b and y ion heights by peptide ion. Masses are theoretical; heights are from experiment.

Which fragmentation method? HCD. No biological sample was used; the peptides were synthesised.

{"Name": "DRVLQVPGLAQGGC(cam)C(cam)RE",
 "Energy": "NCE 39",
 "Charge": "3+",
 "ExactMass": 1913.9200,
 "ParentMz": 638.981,
 "peaks": [[148.0604, 30, "y1+"], [272.1353, 7, "b2+"], [304.1616, 7, "y2+"], [306.6768, 6, "b5++"], [312.6151, 2, "y4++"], [371.2037, 6, "b3+"], [464.1922, 18, "y3+"], [484.2878, 22, "b4+"], [602.7635, 5, "y11++"], [612.3464, 82, "b5+"], [624.2228, 9, "y4+"], [681.2443, 25, "y5+"], [711.4148, 66, "b6+"], [738.2657, 100, "y6+"], [865.4890, 69, "b8+"], [866.3243, 45, "y7+"], [937.3615, 36, "y8+"], [978.5731, 16, "b9+"], [1049.6102, 10, "b10+"], [1107.4670, 11, "y10+"], [1204.5198, 12, "y11+"]]}

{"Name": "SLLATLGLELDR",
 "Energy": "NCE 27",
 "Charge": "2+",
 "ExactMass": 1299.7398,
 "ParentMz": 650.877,
 "peaks": [[175.1190, 6, "y1+"], [201.1234, 48, "b2+"], [290.1459, 4, "y2+"], [314.2074, 39, "b3+"], [385.2445, 13, "b4+"], [403.2299, 7, "y3+"], [458.7585, 4, "y8++"], [486.2922, 9, "b5+"], [494.2771, 1, "y9++"], [532.2725, 15, "y4+"], [550.8192, 6, "y10++"], [599.3763, 4, "b6+"], [645.3566, 15, "y5+"], [656.3978, 2, "b7+"], [702.3781, 100, "y6+"], [815.4622, 37, "y7+"], [916.5098, 55, "y8+"], [987.5469, 53, "y9+"], [1100.6310, 23, "y10+"]]}

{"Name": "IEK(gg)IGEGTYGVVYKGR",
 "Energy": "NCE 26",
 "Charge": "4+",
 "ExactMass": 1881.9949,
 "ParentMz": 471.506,
 "peaks": [[232.1404, 5, "y2+"], [243.1339, 24, "b2+"], [262.1530, 3, "y4++"], [299.6816, 3, "b4++"], [311.6872, 7, "y5++"], [314.5116, 3, "y8+++"], [328.1923, 2, "b5++"], [348.1942, 5, "y9+++"], [360.2354, 6, "y3+"], [367.2014, 2, "y10+++"], [389.7321, 28, "y7++"], [392.7136, 6, "b6++"], [421.2243, 1, "b7++"], [466.9174, 1, "y13+++"], [471.2638, 80, "y8++"], [485.2718, 19, "b3+"], [521.7877, 21, "y9++"], [523.2987, 24, "y4+"], [547.6300, 43, "y14+++"], [550.2984, 100, "y10++"], [551.2945, 15, "b14+++"], [590.6442, 26, "y15+++"], [598.3559, 9, "b4+"], [614.8196, 18, "y11++"], [622.3671, 25, "y5+"], [643.3304, 77, "y12++"], [655.3774, 4, "b5+"], [699.8724, 17, "y13++"], [721.4355, 4, "y6+"], [778.4570, 15, "y7+"], [784.4199, 4, "b6+"], [841.4414, 2, "b7+"], [941.5203, 5, "y8+"]]}

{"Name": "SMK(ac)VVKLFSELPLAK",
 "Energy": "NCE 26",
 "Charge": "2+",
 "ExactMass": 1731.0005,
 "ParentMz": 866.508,
 "peaks": [[147.1128, 10, "y1+"], [218.1499, 32, "y2+"], [389.1853, 66, "b3+"], [428.2867, 100, "y4+"], [488.2537, 58, "b4+"], [541.3708, 30, "y5+"], [587.3221, 41, "b5+"], [652.8678, 8, "b11++"], [672.4185, 8, "y12++"], [701.3942, 23, "b12++"], [757.4713, 71, "y13++"], [828.5012, 39, "b7+"], [904.5139, 45, "y8+"], [975.5696, 9, "b8+"], [1017.5979, 61, "y9+"], [1145.6929, 54, "y10+"], [1191.6442, 22, "b10+"], [1244.7612, 62, "y11+"], [1304.7283, 59, "b11+"], [1343.8297, 25, "y12+"]]}

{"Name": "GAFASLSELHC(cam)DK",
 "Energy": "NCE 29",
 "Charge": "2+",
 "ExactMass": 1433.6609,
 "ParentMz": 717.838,
 "peaks": [[147.1128, 7, "y1+"], [276.1343, 59, "b3+"], [347.1714, 15, "b4+"], [422.1704, 26, "y3+"], [434.2034, 11, "b5+"], [544.7557, 28, "y9++"], [559.2293, 38, "y4+"], [580.2742, 35, "y10++"], [672.3134, 27, "y5+"], [801.3560, 34, "y6+"], [888.3880, 100, "y7+"], [1001.4720, 43, "y8+"], [1088.5040, 79, "y9+"], [1159.5413, 31, "y10+"]]}

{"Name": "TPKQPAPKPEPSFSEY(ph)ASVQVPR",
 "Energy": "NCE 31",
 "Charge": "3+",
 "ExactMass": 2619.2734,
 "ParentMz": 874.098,
 "peaks": [[175.1190, 6, "y1+"], [199.1077, 11, "b2+"], [272.1717, 19, "y2+"], [327.2027, 18, "b3+"], [371.2401, 7, "y3+"], [455.2613, 41, "b4+"], [499.2987, 14, "y4+"], [598.3671, 6, "y5+"], [608.2739, 4, "y10++"], [623.3511, 11, "b6+"], [685.3992, 19, "y6+"], [703.3774, 5, "b13++"], [756.4363, 12, "y7+"], [773.8505, 27, "y13++"], [848.4988, 8, "b8+"], [886.8982, 17, "y15++"], [950.9457, 9, "y16++"], [999.4659, 58, "y8+"], [1034.9906, 18, "y18++"], [1083.5170, 100, "y19++"], [1128.5085, 8, "y9+"], [1215.5405, 27, "y10+"], [1362.6090, 7, "y11+"], [1546.6937, 9, "y13+"], [1772.7891, 8, "y15+"]]}

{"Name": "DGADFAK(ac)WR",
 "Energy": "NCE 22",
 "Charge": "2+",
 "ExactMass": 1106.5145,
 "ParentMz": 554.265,
 "peaks": [[173.0557, 31, "b2+"], [175.1190, 16, "y1+"], [244.0928, 42, "b3+"], [359.1198, 50, "b4+"], [361.1983, 46, "y2+"], [375.2083, 8, "y5++"], [432.7218, 11, "y6++"], [468.2403, 15, "y7++"], [496.7511, 4, "y8++"], [506.1881, 30, "b5+"], [531.3038, 62, "y3+"], [577.2253, 20, "b6+"], [602.3409, 100, "y4+"], [747.3308, 16, "b7+"], [749.4093, 64, "y5+"], [864.4363, 78, "y6+"], [933.4101, 6, "b8+"], [935.4734, 5, "y7+"]]}

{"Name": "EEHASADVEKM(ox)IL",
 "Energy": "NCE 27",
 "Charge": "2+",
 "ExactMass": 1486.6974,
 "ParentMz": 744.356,
 "peaks": [[132.1019, 4, "y1+"], [245.1860, 14, "y2+"], [259.0925, 3, "b2+"], [392.2214, 27, "y3+"], [396.1514, 55, "b3+"], [467.1885, 38, "b4+"], [520.3163, 21, "y4+"], [548.7489, 8, "b10++"], [554.2205, 16, "b5+"], [615.3134, 62, "y11++"], [622.2666, 55, "b11++"], [625.2576, 12, "b6+"], [649.3589, 12, "y5+"], [678.8087, 100, "b12++"], [679.8347, 10, "y12++"], [740.2845, 27, "b7+"], [748.4274, 12, "y6+"], [839.3530, 29, "b8+"], [863.4543, 10, "y7+"], [934.4914, 9, "y8+"], [968.3956, 43, "b9+"], [1021.5234, 31, "y9+"], [1092.5605, 26, "y10+"], [1096.4906, 79, "b10+"], [1243.5260, 5, "b11+"]]}

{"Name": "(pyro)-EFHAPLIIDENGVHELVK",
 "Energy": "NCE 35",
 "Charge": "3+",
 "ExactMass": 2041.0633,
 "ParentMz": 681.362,
 "peaks": [[147.1128, 21, "y1+"], [246.1812, 9, "y2+"], [313.1870, 7, "y5++"], [339.1739, 3, "b6++"], [359.2653, 7, "y3+"], [362.7213, 1, "y6++"], [391.2320, 5, "y7++"], [395.7159, 3, "b7++"], [396.1666, 100, "b3+"], [448.2534, 4, "y8++"], [467.2037, 94, "b4+"], [488.3079, 11, "y4+"], [512.7747, 3, "y9++"], [564.2565, 14, "b5+"], [570.2882, 5, "y10++"], [625.3668, 25, "y5+"], [626.8303, 4, "y11++"], [659.8250, 2, "b12++"], [677.3406, 70, "b6+"], [683.3723, 2, "y12++"], [724.4352, 5, "y6+"], [777.8886, 4, "b14++"], [781.4567, 13, "y7+"], [788.4407, 5, "y14++"], [790.4246, 36, "b7+"], [823.9592, 1, "y15++"], [842.4099, 6, "b15++"], [895.4996, 12, "y8+"], [898.9520, 2, "b16++"], [903.5087, 5, "b8+"], [1018.5356, 6, "b9+"], [1024.5422, 8, "y9+"], [1139.5691, 23, "y10+"], [1252.6532, 12, "y11+"], [1318.6426, 2, "b12+"], [1365.7373, 4, "y12+"], [1417.7111, 2, "b13+"], [1478.8213, 1, "y13+"]]}